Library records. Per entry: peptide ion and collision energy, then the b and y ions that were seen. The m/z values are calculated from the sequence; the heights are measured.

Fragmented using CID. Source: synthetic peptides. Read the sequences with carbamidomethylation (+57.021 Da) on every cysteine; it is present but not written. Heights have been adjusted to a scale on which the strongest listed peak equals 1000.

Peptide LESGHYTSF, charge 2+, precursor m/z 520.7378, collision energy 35
[798.342,1000] "y_7"
[875.389,410] "b_8"
[243.134,400] "b_2"
[788.357,390] "b_7"
[253.118,300] "y_2"
[438.198,270] "b_8(2+)"
[166.086,240] "y_1"
[464.196,160] "y_8(2+)"
[356.158,140] "y_6(2+)"
[687.310,80] "b_6"
[927.384,70] "y_8"
[330.166,40] "b_3"
[399.674,40] "y_7(2+)"
[711.310,40] "y_6"
[354.166,30] "y_3"
[654.288,30] "y_5"
[387.187,20] "b_4"
[262.627,10] "b_5(2+)"
[327.648,10] "y_5(2+)"

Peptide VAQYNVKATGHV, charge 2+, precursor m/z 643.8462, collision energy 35
[594.312,1000] "y_11(2+)"
[585.307,920] "b_11(2+)"
[558.793,540] "y_10(2+)"
[612.346,400] "y_6"
[988.521,360] "y_9"
[825.458,340] "y_8"
[576.278,220] "b_5"
[484.251,190] "y_5"
[413.214,170] "y_4"
[711.415,170] "y_7"
[299.171,140] "b_3"
[675.346,130] "b_6"
[494.764,110] "y_9(2+)"
[975.526,110] "b_9"
[312.167,80] "y_3"
[874.478,80] "b_8"
[1032.547,80] "b_10"
[462.235,60] "b_4"
[255.145,40] "y_2"
[488.267,40] "b_9(2+)"
[1116.580,40] "y_10"
[437.743,20] "b_8(2+)"
[803.441,20] "b_7"
[1169.606,10] "b_11"

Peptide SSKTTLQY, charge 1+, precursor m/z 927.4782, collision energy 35
[746.404,1000] "b_7"
[618.346,940] "b_6"
[753.414,250] "y_6"
[505.262,130] "b_5"
[404.214,100] "b_4"
[625.319,100] "y_5"
[303.166,40] "b_3"
[310.140,40] "y_2"
[524.271,30] "y_4"
[423.224,20] "y_3"
[840.446,10] "y_7"

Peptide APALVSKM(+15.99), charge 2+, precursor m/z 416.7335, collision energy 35
[381.180,1000] "y_3"
[480.249,520] "y_4"
[664.370,300] "y_6"
[353.218,220] "b_4"
[593.333,210] "y_5"
[169.097,140] "b_2"
[452.287,140] "b_5"
[240.134,120] "b_3"
[667.414,120] "b_7"
[166.053,70] "y_1"
[332.689,50] "y_6(2+)"
[294.148,40] "y_2"
[334.211,20] "b_7(2+)"
[539.319,20] "b_6"

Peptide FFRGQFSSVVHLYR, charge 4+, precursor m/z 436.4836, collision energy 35
[532.620,1000] "y_13(3+)"
[483.597,670] "y_12(3+)"
[554.301,410] "y_9(2+)"
[480.767,300] "y_8(2+)"
[369.870,160] "y_9(3+)"
[295.144,150] "b_2"
[588.325,150] "y_4"
[451.245,130] "b_3"
[344.200,120] "y_5(2+)"
[393.735,80] "y_6(2+)"
[636.325,80] "b_5"
[687.394,60] "y_5"
[318.666,50] "b_5(2+)"
[338.182,50] "y_2"
[392.200,50] "b_6(2+)"
[618.330,50] "y_10(2+)"
[479.233,40] "b_8(2+)"
[175.119,30] "y_1"
[320.847,30] "y_8(3+)"
[412.556,30] "y_10(3+)"
[523.605,30] "b_13(3+)"
[528.767,30] "b_9(2+)"
[508.267,20] "b_4"
[646.830,20] "b_11(2+)"
[226.126,10] "b_3(2+)"
[431.556,10] "b_11(3+)"
[578.301,10] "b_10(2+)"
[783.394,10] "b_6"

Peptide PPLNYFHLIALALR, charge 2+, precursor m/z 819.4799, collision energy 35
[770.954,1000] "y_13(2+)"
[906.588,430] "y_8"
[1053.657,390] "y_9"
[656.445,220] "y_6"
[769.529,220] "y_7"
[1216.720,180] "y_10"
[543.361,170] "y_5"
[722.427,150] "y_12(2+)"
[1330.763,140] "y_11"
[583.821,100] "b_10(2+)"
[665.885,100] "y_11(2+)"
[675.882,100] "b_12(2+)"
[869.430,90] "b_7"
[982.515,90] "b_8"
[585.303,80] "b_5"
[640.364,80] "b_11(2+)"
[732.372,80] "b_6"
[1095.599,80] "b_9"
[1443.847,80] "y_12"
[422.240,70] "b_4"
[359.240,50] "y_3"
[472.324,50] "y_4"
[548.303,50] "b_9(2+)"
[1166.636,50] "b_10"
[1279.720,50] "b_11"
[1463.841,50] "b_13"
[308.197,40] "b_3"
[1350.757,40] "b_12"
[491.761,30] "b_8(2+)"
[1540.900,30] "y_13"
[435.219,20] "b_7(2+)"
[453.798,20] "y_8(2+)"
[527.332,20] "y_9(2+)"
[608.864,20] "y_10(2+)"
[288.203,10] "y_2"

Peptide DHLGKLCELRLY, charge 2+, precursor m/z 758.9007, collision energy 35
[701.387,1000] "y_11(2+)"
[668.364,610] "b_11(2+)"
[1151.624,410] "y_9"
[611.822,390] "b_10(2+)"
[966.508,370] "y_7"
[564.350,250] "y_4"
[632.858,250] "y_10(2+)"
[853.424,220] "y_6"
[1264.708,190] "y_10"
[366.177,150] "b_3"
[953.451,140] "b_8"
[253.093,130] "b_2"
[693.393,120] "y_5"
[664.378,110] "b_6"
[451.266,100] "y_3"
[1066.535,90] "b_9"
[1094.603,90] "y_8"
[551.294,80] "b_5"
[423.199,60] "b_4"
[533.771,60] "b_9(2+)"
[576.316,50] "y_9(2+)"
[547.805,40] "y_8(2+)"
[824.408,40] "b_7"
[295.165,30] "y_2"
[1222.636,30] "b_10"
[1335.720,30] "b_11"
[412.708,20] "b_7(2+)"
[427.215,20] "y_6(2+)"
[477.229,10] "b_8(2+)"

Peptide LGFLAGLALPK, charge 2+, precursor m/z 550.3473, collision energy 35
[541.371,1000] "y_5"
[598.392,1000] "y_6"
[669.429,761] "y_7"
[502.302,682] "b_5"
[856.529,636] "b_9"
[743.445,511] "b_8"
[428.287,432] "y_4"
[357.250,398] "y_3"
[244.166,375] "y_2"
[431.265,375] "b_4"
[493.805,318] "y_10(2+)"
[465.295,284] "y_9(2+)"
[782.513,273] "y_8"
[318.181,261] "b_3"
[672.408,148] "b_7"
[559.324,114] "b_6"
[929.582,102] "y_9"
[391.760,68] "y_8(2+)"
[953.582,57] "b_10"
[986.603,45] "y_10"
[299.700,34] "y_6(2+)"

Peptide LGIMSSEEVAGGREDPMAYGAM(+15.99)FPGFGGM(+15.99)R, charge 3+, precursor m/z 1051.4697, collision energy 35
[737.340,1000] "y_7"
[1159.502,710] "y_11"
[1208.535,680] "b_23(2+)"
[811.352,650] "y_15(2+)"
[884.408,540] "y_8"
[1031.444,470] "y_9"
[1068.458,460] "y_20(2+)"
[997.453,450] "b_19(2+)"
[1531.706,370] "b_15"
[1103.977,350] "y_21(2+)"
[1017.492,340] "b_10"
[1322.566,340] "y_12"
[1153.511,330] "y_22(2+)"
[1025.964,320] "b_20(2+)"
[1218.032,280] "y_23(2+)"
[1282.554,240] "y_24(2+)"
[1102.481,210] "y_10"
[880.403,200] "b_17(2+)"
[946.455,200] "b_9"
[1039.948,190] "y_19(2+)"
[1135.000,190] "b_22(2+)"
[661.786,180] "y_12(2+)"
[1369.586,170] "y_26(2+)"
[915.922,160] "b_18(2+)"
[1416.679,130] "b_14"
[1621.696,130] "y_15"
[436.197,120] "y_4"
[1287.636,120] "b_13"
[1326.070,120] "y_25(2+)"
[1393.603,120] "y_13"
[847.387,110] "b_8"
[766.357,100] "b_15(2+)"
[868.865,100] "y_16(2+)"
[1435.106,100] "y_27(2+)"
[1011.437,90] "y_18(2+)"
[1061.483,90] "b_21(2+)"
[580.255,80] "y_11(2+)"
[697.305,80] "y_13(2+)"
[933.386,80] "y_17(2+)"
[1131.535,80] "b_12"
[1257.061,80] "b_24(2+)"
[1285.572,80] "b_25(2+)"
[1830.836,80] "b_18"
[1074.514,70] "b_11"
[1359.106,70] "b_26(2+)"
[1387.617,70] "b_27(2+)"
[1489.645,70] "b_29(2+)"
[640.287,60] "y_6"
[415.237,50] "b_4"
[583.266,50] "y_5"
[708.843,50] "b_14(2+)"
[718.344,50] "b_7"
[762.825,50] "y_14(2+)"
[1759.799,50] "b_17"
[1993.899,50] "b_19"
[502.269,40] "b_5"
[644.322,40] "b_13(2+)"
[1491.648,40] "y_28(2+)"
[369.174,30] "y_7(2+)"
[379.176,30] "y_3"
[442.708,30] "y_8(2+)"
[516.226,30] "y_9(2+)"
[1416.127,30] "b_28(2+)"
[1520.159,30] "y_29(2+)"
[1628.758,30] "b_16"
[322.154,20] "y_2"
[551.744,20] "y_10(2+)"
[1524.643,20] "y_14"
[1736.723,20] "y_16"
[589.301,10] "b_6"

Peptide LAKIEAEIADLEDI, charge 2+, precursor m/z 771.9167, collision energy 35
[706.369,1000] "b_13(2+)"
[868.514,640] "b_8"
[939.551,410] "b_9"
[675.320,390] "y_6"
[755.430,340] "b_7"
[1167.662,330] "b_11"
[1054.578,300] "b_10"
[1296.705,240] "b_12"
[555.350,220] "b_5"
[648.856,220] "b_12(2+)"
[626.387,190] "b_6"
[604.282,160] "y_5"
[788.404,160] "y_7"
[917.446,130] "y_8"
[988.483,130] "y_9"
[715.375,100] "y_13(2+)"
[489.255,90] "y_4"
[584.335,90] "b_11(2+)"
[376.171,70] "y_3"
[1230.610,70] "y_11"
[247.129,60] "y_2"
[426.307,50] "b_4"
[527.793,50] "b_10(2+)"
[1117.526,50] "y_10"
[1411.731,30] "b_13"
[313.223,20] "b_3"
[470.279,20] "b_9(2+)"
[679.856,20] "y_12(2+)"
[1358.705,20] "y_12"

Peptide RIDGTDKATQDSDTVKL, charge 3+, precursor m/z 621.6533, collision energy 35
[802.382,1000] "b_15(2+)"
[603.322,610] "y_11(2+)"
[702.323,470] "b_13(2+)"
[601.294,350] "b_11(2+)"
[866.429,330] "b_16(2+)"
[752.847,300] "b_14(2+)"
[658.315,250] "b_6"
[797.384,250] "y_15(2+)"
[260.197,170] "y_2"
[857.448,140] "b_8"
[429.227,130] "b_8(2+)"
[460.313,130] "y_4"
[786.410,130] "b_7"
[543.289,110] "b_5"
[662.372,110] "y_6"
[777.399,110] "y_7"
[385.219,90] "b_3"
[539.275,90] "y_10(2+)"
[1006.505,90] "y_9"
[575.340,80] "y_5"
[479.751,70] "b_9(2+)"
[503.756,70] "y_9(2+)"
[739.870,70] "y_14(2+)"
[644.810,60] "b_12(2+)"
[905.457,60] "y_8"
[711.360,50] "y_13(2+)"
[1077.542,50] "y_10"
[270.192,40] "b_2"
[543.781,40] "b_10(2+)"
[442.241,30] "b_4"
[453.232,30] "y_8(2+)"
[958.495,30] "b_9"
[1201.581,30] "b_11"
[329.661,20] "b_6(2+)"
[359.265,20] "y_3"
[393.709,20] "b_7(2+)"
[853.926,20] "y_16(2+)"
[1086.554,20] "b_10"
[230.660,10] "y_4(2+)"
[331.690,10] "y_6(2+)"
[389.203,10] "y_7(2+)"

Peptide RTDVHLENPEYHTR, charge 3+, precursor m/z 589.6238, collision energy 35
[483.244,1000] "b_8(2+)"
[697.844,965] "y_11(2+)"
[802.384,965] "y_6"
[373.183,828] "b_3"
[609.310,535] "b_5"
[426.222,483] "b_7(2+)"
[401.696,466] "y_6(2+)"
[305.159,414] "b_5(2+)"
[916.427,414] "y_7"
[576.289,362] "y_4"
[458.717,328] "y_7(2+)"
[472.251,328] "b_4"
[361.701,310] "b_6(2+)"
[579.781,276] "y_9(2+)"
[851.437,207] "b_7"
[965.480,207] "b_8"
[1045.470,207] "y_8"
[413.226,121] "y_3"
[531.770,103] "b_9(2+)"
[705.331,103] "y_5"
[722.394,103] "b_6"
[677.823,86] "b_11(2+)"
[1158.554,86] "y_9"
[276.167,69] "y_2"
[648.310,69] "y_10(2+)"
[746.352,69] "b_12(2+)"
[523.239,52] "y_8(2+)"
[596.291,52] "b_10(2+)"
[353.169,34] "y_5(2+)"
[796.876,34] "b_13(2+)"
[805.882,34] "y_13(2+)"
[755.358,17] "y_12(2+)"

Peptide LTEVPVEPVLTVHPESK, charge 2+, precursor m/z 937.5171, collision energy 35
[1431.784,1000] "y_13"
[716.396,780] "y_13(2+)"
[1106.620,510] "y_10"
[618.335,230] "y_11(2+)"
[765.930,220] "y_14(2+)"
[1414.794,180] "b_13"
[443.250,120] "b_4"
[1235.663,120] "y_11"
[460.240,110] "y_4"
[797.415,110] "y_7"
[597.299,100] "y_5"
[768.414,100] "b_7"
[910.499,100] "y_8"
[344.182,80] "b_3"
[830.451,60] "y_15(2+)"
[639.371,40] "b_6"
[707.901,40] "b_13(2+)"
[1334.731,40] "y_12"
[540.303,30] "b_5"
[696.367,30] "y_6"
[756.427,30] "b_14(2+)"
[1077.619,30] "b_10"
[553.814,20] "y_10(2+)"
[864.464,20] "b_16(2+)"
[865.467,20] "b_8"
[880.975,20] "y_16(2+)"
[964.535,20] "b_9"
[1178.667,20] "b_11"
[1277.735,20] "b_12"
[667.869,10] "y_12(2+)"
[1640.889,10] "b_15"